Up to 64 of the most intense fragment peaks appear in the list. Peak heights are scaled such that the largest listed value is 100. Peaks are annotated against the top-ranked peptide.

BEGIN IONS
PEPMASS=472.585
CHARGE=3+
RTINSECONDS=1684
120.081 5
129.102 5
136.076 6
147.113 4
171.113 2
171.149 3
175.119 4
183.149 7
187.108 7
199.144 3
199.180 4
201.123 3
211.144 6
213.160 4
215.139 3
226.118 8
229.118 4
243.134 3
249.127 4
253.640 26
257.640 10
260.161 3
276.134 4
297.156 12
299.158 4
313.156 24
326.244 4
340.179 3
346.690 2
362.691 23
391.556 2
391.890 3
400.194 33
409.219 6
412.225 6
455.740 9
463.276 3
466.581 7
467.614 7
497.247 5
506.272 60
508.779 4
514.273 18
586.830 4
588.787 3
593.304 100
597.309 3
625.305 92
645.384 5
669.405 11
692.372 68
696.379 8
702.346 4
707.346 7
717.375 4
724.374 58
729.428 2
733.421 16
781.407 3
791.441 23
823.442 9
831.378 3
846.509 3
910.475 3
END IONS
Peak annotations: 175.119 (y1 +R), 409.219 (y3 +FS), 506.272 (y4 +P), 253.640 (y4++), 593.304 (y5 +S), 297.156 (y5++), 692.372 (y6 +V), 346.690 (y6++), 791.441 (y7 +V), 508.779 (y9++ +PQ), 400.194 (b3 +RQD), 497.247 (b4 +P), 249.127 (b4++), 625.305 (b5 +Q), 313.156 (b5++), 724.374 (b6 +V), 362.691 (b6++), 823.442 (b7 +V), 412.225 (b7++), 910.475 (b8 +S), 455.740 (b8++), 707.346 (b6-NH3), 597.309 (a5), 696.379 (a6), 466.581 (p-H2O+++), 171.149 (int VV-CO), 187.108 (int VS), 199.144 (int VV), 226.118 (int PQ), 120.081 (immonium F)
Shortlist:
  RQDPQVVSPFSR - firm, 99%
Modifications: none; Elemental formula: C61H98N20O19; Intensity explained: 78%; Residues the ladder does not order: R1-D3, F10-S11

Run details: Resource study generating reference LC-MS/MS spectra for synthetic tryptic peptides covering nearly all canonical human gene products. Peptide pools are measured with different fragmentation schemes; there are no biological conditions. Sample conditions: run type: standard. Spectra were acquired by HCD fragmentation. Material: synthetic peptides.